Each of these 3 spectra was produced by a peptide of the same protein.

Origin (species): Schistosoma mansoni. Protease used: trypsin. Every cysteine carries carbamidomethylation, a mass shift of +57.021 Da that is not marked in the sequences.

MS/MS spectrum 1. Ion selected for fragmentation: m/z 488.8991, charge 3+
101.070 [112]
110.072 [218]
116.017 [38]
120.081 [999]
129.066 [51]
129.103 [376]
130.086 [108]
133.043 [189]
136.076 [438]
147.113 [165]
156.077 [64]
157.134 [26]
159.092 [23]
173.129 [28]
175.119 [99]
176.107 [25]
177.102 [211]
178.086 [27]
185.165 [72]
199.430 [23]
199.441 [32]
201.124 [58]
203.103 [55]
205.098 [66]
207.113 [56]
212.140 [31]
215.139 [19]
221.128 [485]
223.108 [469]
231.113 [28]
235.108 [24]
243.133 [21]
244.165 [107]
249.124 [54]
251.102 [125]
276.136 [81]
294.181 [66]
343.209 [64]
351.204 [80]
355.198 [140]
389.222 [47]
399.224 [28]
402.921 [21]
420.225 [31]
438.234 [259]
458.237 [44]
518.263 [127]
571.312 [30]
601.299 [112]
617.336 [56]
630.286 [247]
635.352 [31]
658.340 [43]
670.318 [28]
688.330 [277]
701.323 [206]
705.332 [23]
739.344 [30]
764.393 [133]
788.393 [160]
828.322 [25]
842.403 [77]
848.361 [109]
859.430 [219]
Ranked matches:
- M(+15.99)KLEVCSYSGFK (high)
Peak annotations:
101.070 [112] (unknown)
110.072 [218] (unknown)
116.017 [38] (unknown)
120.081 [999] (imm. F)
129.066 [51] (unknown)
129.103 [376] (y1-18)
130.086 [108] (y1-17)
133.043 [189] (imm. C(cam))
136.076 [438] (imm. Y)
147.113 [165] (y1)
156.077 [64] (unknown)
157.134 [26] (unknown)
159.092 [23] (unknown)
173.129 [28] (unknown)
175.119 [99] (unknown)
176.107 [25] (y3^2)
177.102 [211] (unknown)
178.086 [27] (unknown)
185.165 [72] (unknown)
199.430 [23] (unknown)
199.441 [32] (unknown)
201.124 [58] (unknown)
203.103 [55] (unknown)
205.098 [66] (unknown)
207.113 [56] (unknown)
212.140 [31] (b2-64)
215.139 [19] (unknown)
221.128 [485] (unknown)
223.108 [469] (unknown)
231.113 [28] (unknown)
235.108 [24] (unknown)
243.133 [21] (unknown)
244.165 [107] (unknown)
249.124 [54] (unknown)
251.102 [125] (unknown)
276.136 [81] (b2)
294.181 [66] (y2)
343.209 [64] (unknown)
351.204 [80] (y3)
355.198 [140] (unknown)
389.222 [47] (b3)
399.224 [28] (unknown)
402.921 [21] (unknown)
420.225 [31] (y4-18)
438.234 [259] (y4)
458.237 [44] (unknown)
518.263 [127] (b4)
571.312 [30] (unknown)
601.299 [112] (y5)
617.336 [56] (b5)
630.286 [247] (unknown)
635.352 [31] (unknown)
658.340 [43] (unknown)
670.318 [28] (y6-18)
688.330 [277] (y6)
701.323 [206] (unknown)
705.332 [23] (unknown)
739.344 [30] (unknown)
764.393 [133] (unknown)
788.393 [160] (unknown)
828.322 [25] (unknown)
842.403 [77] (unknown)
848.361 [109] (y7)
859.430 [219] (unknown)

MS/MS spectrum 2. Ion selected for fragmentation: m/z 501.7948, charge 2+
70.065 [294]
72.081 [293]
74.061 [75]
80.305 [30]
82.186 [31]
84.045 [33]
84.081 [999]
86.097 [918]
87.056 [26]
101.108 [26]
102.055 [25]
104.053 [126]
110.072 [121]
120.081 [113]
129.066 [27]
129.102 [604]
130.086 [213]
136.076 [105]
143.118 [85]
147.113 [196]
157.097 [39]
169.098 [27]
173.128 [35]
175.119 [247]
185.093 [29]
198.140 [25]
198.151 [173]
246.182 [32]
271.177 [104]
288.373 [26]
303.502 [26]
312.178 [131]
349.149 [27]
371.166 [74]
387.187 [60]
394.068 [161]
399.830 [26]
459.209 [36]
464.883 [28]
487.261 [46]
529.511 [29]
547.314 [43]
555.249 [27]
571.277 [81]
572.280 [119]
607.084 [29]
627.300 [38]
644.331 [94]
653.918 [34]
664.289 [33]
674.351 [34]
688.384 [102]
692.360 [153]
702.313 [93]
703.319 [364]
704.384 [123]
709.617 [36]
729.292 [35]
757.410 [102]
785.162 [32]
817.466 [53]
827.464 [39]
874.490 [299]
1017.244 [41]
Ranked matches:
- KGISEELVK (high)
Peak annotations:
70.065 [294] (unknown)
72.081 [293] (imm. V)
74.061 [75] (unknown)
80.305 [30] (unknown)
82.186 [31] (unknown)
84.045 [33] (imm. E-18)
84.081 [999] (imm. K-17)
86.097 [918] (imm. L/I)
87.056 [26] (unknown)
101.108 [26] (a1)
102.055 [25] (imm. E)
104.053 [126] (unknown)
110.072 [121] (unknown)
120.081 [113] (unknown)
129.066 [27] (unknown)
129.102 [604] (y1-18)
130.086 [213] (y1-17)
136.076 [105] (unknown)
143.118 [85] (unknown)
147.113 [196] (y1)
157.097 [39] (unknown)
169.098 [27] (b2-17)
173.128 [35] (unknown)
175.119 [247] (unknown)
185.093 [29] (unknown)
198.140 [25] (unknown)
198.151 [173] (unknown)
246.182 [32] (y2)
271.177 [104] (unknown)
288.373 [26] (unknown)
303.502 [26] (unknown)
312.178 [131] (unknown)
349.149 [27] (unknown)
371.166 [74] (unknown)
387.187 [60] (int. GISE)
394.068 [161] (unknown)
399.830 [26] (unknown)
459.209 [36] (int. ISEE)
464.883 [28] (unknown)
487.261 [46] (unknown)
529.511 [29] (unknown)
547.314 [43] (unknown)
555.249 [27] (unknown)
571.277 [81] (unknown)
572.280 [119] (unknown)
607.084 [29] (unknown)
627.300 [38] (b6-17)
644.331 [94] (b6)
653.918 [34] (unknown)
664.289 [33] (unknown)
674.351 [34] (unknown)
688.384 [102] (unknown)
692.360 [153] (unknown)
702.313 [93] (unknown)
703.319 [364] (unknown)
704.384 [123] (y6)
709.617 [36] (unknown)
729.292 [35] (unknown)
757.410 [102] (b7)
785.162 [32] (unknown)
817.466 [53] (y7)
827.464 [39] (unknown)
874.490 [299] (y8)
1017.244 [41] (unknown)

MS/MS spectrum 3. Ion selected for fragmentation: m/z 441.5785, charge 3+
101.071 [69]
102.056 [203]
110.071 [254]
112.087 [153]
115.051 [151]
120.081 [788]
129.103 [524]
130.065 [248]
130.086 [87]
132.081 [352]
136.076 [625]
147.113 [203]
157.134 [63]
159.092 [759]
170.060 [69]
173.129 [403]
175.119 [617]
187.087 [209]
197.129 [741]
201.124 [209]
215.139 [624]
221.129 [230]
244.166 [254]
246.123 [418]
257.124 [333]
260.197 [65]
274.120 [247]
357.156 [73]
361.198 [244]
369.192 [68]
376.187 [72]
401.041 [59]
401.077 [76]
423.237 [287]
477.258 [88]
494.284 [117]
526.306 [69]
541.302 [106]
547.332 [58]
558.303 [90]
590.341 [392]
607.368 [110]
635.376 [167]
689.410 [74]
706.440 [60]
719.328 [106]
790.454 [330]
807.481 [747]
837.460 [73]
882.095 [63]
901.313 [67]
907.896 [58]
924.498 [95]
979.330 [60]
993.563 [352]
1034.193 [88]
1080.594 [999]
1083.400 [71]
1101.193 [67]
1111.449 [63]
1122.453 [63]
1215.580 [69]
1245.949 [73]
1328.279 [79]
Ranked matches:
- EISWTVLYRR (high)
Peak annotations:
101.071 [69] (unknown)
102.056 [203] (a1)
110.071 [254] (unknown)
112.087 [153] (imm. R-17)
115.051 [151] (unknown)
120.081 [788] (unknown)
129.103 [524] (unknown)
130.065 [248] (unknown)
130.086 [87] (unknown)
132.081 [352] (unknown)
136.076 [625] (imm. Y)
147.113 [203] (unknown)
157.134 [63] (unknown)
159.092 [759] (imm. W)
170.060 [69] (unknown)
173.129 [403] (int. IS-28)
175.119 [617] (y1)
187.087 [209] (unknown)
197.129 [741] (unknown)
201.124 [209] (int. IS)
215.139 [624] (a2)
221.129 [230] (unknown)
244.166 [254] (unknown)
246.123 [418] (int. SW-28)
257.124 [333] (unknown)
260.197 [65] (unknown)
274.120 [247] (int. SW)
357.156 [73] (unknown)
361.198 [244] (unknown)
369.192 [68] (unknown)
376.187 [72] (unknown)
401.041 [59] (unknown)
401.077 [76] (unknown)
423.237 [287] (unknown)
477.258 [88] (y3-17)
494.284 [117] (y3)
526.306 [69] (unknown)
541.302 [106] (unknown)
547.332 [58] (unknown)
558.303 [90] (unknown)
590.341 [392] (y4-17)
607.368 [110] (y4)
635.376 [167] (unknown)
689.410 [74] (y5-17)
706.440 [60] (y5)
719.328 [106] (unknown)
790.454 [330] (y6-17)
807.481 [747] (y6)
837.460 [73] (unknown)
882.095 [63] (unknown)
901.313 [67] (unknown)
907.896 [58] (unknown)
924.498 [95] (unknown)
979.330 [60] (unknown)
993.563 [352] (y7)
1034.193 [88] (unknown)
1080.594 [999] (y8)
1083.400 [71] (unknown)
1101.193 [67] (unknown)
1111.449 [63] (unknown)
1122.453 [63] (unknown)
1215.580 [69] (unknown)
1245.949 [73] (unknown)
1328.279 [79] (unknown)

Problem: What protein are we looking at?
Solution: Large ribosomal subunit protein eL24 (G4VLF7).

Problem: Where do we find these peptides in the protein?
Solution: MKLEVCSYSGFK (1-12), EISWTVLYRR (48-57), KGISEELVK (61-69).

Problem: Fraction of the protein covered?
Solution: The peptides include 31 of the 110 residues of the protein (28%).